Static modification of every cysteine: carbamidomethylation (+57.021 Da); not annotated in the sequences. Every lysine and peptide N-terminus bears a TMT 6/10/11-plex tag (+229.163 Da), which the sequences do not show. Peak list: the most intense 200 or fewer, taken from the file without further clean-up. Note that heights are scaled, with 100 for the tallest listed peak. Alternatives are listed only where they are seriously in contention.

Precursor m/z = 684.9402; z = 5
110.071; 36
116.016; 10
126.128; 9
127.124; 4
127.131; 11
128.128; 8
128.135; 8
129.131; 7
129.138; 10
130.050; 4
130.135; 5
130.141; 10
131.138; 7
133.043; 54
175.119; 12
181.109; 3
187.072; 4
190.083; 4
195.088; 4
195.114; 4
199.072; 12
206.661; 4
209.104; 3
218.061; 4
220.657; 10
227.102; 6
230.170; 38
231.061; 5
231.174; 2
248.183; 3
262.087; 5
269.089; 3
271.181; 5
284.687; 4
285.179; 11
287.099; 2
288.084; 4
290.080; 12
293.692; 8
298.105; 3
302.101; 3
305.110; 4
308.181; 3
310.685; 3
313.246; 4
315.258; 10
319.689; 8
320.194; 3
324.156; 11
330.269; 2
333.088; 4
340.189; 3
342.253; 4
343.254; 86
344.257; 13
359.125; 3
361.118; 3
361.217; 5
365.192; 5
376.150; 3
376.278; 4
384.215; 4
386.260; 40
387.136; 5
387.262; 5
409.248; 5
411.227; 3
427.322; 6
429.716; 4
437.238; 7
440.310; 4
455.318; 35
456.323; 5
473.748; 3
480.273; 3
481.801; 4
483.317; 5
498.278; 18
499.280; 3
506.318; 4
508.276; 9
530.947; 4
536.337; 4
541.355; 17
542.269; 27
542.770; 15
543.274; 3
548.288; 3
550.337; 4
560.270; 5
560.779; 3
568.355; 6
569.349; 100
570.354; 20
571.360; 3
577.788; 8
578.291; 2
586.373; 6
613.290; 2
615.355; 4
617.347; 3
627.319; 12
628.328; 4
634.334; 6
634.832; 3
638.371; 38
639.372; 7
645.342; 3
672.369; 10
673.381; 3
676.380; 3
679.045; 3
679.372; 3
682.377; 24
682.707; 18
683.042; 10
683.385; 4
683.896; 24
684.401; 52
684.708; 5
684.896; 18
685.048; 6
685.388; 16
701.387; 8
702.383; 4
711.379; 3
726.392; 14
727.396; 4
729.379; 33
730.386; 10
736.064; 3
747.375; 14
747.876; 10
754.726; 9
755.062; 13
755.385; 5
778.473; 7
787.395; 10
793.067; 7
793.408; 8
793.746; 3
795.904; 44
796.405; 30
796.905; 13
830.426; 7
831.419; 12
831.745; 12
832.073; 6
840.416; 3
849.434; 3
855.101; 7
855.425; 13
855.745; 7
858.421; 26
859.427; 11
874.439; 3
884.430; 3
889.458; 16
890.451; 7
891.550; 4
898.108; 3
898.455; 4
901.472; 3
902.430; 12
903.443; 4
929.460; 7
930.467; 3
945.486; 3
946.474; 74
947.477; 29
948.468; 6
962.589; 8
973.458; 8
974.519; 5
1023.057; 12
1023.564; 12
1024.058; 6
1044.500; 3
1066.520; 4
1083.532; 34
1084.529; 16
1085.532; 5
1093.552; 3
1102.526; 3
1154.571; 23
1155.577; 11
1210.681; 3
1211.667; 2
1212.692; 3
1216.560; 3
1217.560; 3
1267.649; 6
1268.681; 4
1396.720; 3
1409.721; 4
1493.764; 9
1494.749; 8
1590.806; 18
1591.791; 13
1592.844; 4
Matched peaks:
110.071 → imm H
126.128 → reporter ion
127.124 → reporter ion
127.131 → reporter ion
128.128 → reporter ion
128.135 → reporter ion
129.131 → reporter ion
129.138 → reporter ion
130.135 → reporter ion
130.141 → reporter ion
131.138 → reporter ion
133.043 → imm C(cam)
175.119 → y1
181.109 → AH-CO internal
187.072 → AD internal
195.088 → HG internal
195.114 → PP internal
209.104 → AH internal
218.061 → GC internal
227.102 → PE internal
230.170 → tag ion
231.061 → DD internal
231.174 → tag ion iso1
262.087 → EC-CO internal
288.084 → DDG internal
290.080 → EC internal
302.101 → ADD internal
315.258 → a1
324.156 → PPE internal
333.088 → DGC internal
340.189 → PEI internal
343.254 → b1
344.257 → b1 iso1
361.118 → CEA internal
361.217 → y3
387.136 → PEC internal
411.227 → PEIA internal
427.322 → PK-CO internal
437.238 → PPEI internal
440.310 → b2
455.318 → PK internal
456.323 → PK internal iso1
480.273 → y4-H2O
498.278 → y4
499.280 → y4 iso1
508.276 → PPEIA internal
541.355 → a3
542.269 → y9^2
542.770 → y9^2 iso1
543.274 → y9^2 iso2
569.349 → b3
570.354 → b3 iso1
571.360 → b3 iso2
577.788 → y10^2
578.291 → y10^2 iso1
627.319 → y5
634.334 → y11^2
634.832 → y11^2 iso1
672.369 → GCPK internal
682.377 → y16^3
682.707 → y16^3 iso1
683.042 → y16^3 iso2
701.387 → a4
726.392 → y6
727.396 → y6 iso1
729.379 → b4
730.386 → b4 iso1
747.375 → y13^2
747.876 → y13^2 iso1
754.726 → y18^3
755.062 → y18^3 iso1
787.395 → y14-NH3^2
793.067 → y19^3
793.408 → y19^3 iso1
793.746 → y19^3 iso2
795.904 → y14^2
796.405 → y14^2 iso1
796.905 → y14^2 iso2
830.426 → a5
831.419 → y20^3
840.416 → b5-H2O
858.421 → b5
859.427 → b5 iso1
889.458 → y7
891.550 → PKPPEI internal
898.108 → y22^3
929.460 → b6
930.467 → b6 iso1
946.474 → y8
947.477 → y8 iso1
1023.057 → y16^2
1023.564 → y16^2 iso1
1024.058 → y16^2 iso2
1083.532 → y9
1084.529 → y9 iso1
1085.532 → y9 iso2
1154.571 → y10
1155.577 → y10 iso1
1267.649 → y11
1493.764 → y13
1590.806 → y14
Ranked matches:
1. LPECEADDGCPKPPEIAHGYVEHSVR: 99%
Modified residues: only the fixed ones
Elemental formula: C142[13C]8H232N38[15N]2O47S2
Share of listed intensity explained: 68%
Bond coverage: 21 of 25
Organism: Homo sapiens
Residues the ladder does not order: G9-C10, P11-K12, P14-E15, S24-V25

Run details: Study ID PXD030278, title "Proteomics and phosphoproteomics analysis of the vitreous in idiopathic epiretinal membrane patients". Origin (species): Homo sapiens. Sample conditions: material: vitreous humor. The protein sample was treated with trypsin for digestion. These are HCD spectra acquired on Orbitrap Exploris 480.